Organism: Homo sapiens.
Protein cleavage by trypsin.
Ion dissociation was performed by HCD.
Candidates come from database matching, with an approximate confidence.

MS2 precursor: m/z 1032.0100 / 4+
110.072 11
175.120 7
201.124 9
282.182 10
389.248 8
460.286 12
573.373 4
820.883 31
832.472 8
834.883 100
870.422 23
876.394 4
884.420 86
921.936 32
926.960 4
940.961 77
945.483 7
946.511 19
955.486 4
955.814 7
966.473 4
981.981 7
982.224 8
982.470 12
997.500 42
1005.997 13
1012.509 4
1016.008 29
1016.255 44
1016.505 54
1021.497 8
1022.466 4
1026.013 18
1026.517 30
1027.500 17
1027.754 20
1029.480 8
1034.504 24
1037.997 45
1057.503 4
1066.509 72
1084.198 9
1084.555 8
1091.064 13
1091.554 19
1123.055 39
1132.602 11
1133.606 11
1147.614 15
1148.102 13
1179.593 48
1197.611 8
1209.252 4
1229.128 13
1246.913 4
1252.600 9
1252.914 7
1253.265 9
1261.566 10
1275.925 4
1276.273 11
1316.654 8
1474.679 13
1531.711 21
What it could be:
1. VTVAESSSDGRGDNVGHVIIGPSASGM(ox)GTTHWNQMLATLR	90%
Chemical formula: C172H278N54O60S2
Intensity explained: 80%
Bonds covered: 19 of 39
Species: Homo sapiens
Explained peaks:
110.072 11 imm H
175.120 7 y1
201.124 9 b2
282.182 10 b3-H2O
389.248 8 y3
460.286 12 y4
573.373 4 y5
820.883 31 none
832.472 8 y7
834.883 100 b17 2+
870.422 23 none
876.394 4 b9
884.420 86 b18 2+
921.936 32 none
926.960 4 none
940.961 77 b19 2+
945.483 7 none
946.511 19 y8
955.486 4 y27 3+
955.814 7 y27 3+ isotope
966.473 4 none
981.981 7 y38 4+
982.224 8 y38 4+ isotope
982.470 12 y38 4+ 2nd isotope
997.500 42 b20 2+
1005.997 13 y19-CH4SO 2+
1012.509 4 none
1016.008 29 precursor-CH4SO 4+
1016.255 44 precursor-CH4SO 4+ isotope
1016.505 54 precursor-CH4SO 4+ 2nd isotope
1021.497 8 none
1022.466 4 none
1026.013 18 b21 2+
1026.517 30 b21 2+ isotope
1027.500 17 precursor-H2O 4+
1027.754 20 precursor-NH3 4+
1029.480 8 y19-NH3 2+
1034.504 24 y20-CH4SO 2+
1037.997 45 y19 2+
1057.503 4 y20-H2O 2+
1066.509 72 y20 2+
1084.198 9 none
1084.555 8 none
1091.064 13 none
1091.554 19 none
1123.055 39 y21 2+
1132.602 11 y9
1133.606 11 y9 isotope
1147.614 15 none
1148.102 13 none
1179.593 48 y22 2+
1197.611 8 none
1209.252 4 y35 3+
1229.128 13 y23 2+
1246.913 4 none
1252.600 9 none
1252.914 7 none
1253.265 9 none
1261.566 10 b13
1275.925 4 y37 3+
1276.273 11 none
1316.654 8 none
1474.679 13 b15
1531.711 21 b16